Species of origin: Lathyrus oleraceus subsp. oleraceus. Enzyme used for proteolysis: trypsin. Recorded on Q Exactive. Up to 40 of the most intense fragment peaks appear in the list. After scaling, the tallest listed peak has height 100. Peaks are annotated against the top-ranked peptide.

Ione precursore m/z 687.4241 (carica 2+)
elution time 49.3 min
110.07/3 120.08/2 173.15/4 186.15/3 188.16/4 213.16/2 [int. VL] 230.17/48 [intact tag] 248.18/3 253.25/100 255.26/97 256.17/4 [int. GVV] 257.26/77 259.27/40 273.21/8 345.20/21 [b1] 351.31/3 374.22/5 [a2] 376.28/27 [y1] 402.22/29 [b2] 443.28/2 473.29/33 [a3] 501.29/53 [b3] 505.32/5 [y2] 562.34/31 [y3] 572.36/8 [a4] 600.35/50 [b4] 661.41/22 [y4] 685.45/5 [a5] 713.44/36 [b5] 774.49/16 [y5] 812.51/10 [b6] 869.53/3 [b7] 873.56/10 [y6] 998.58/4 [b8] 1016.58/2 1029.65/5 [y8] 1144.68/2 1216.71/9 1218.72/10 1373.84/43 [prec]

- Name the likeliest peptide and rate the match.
  (tmt)-DGVVLVGEK(tmt)
Certainty: secure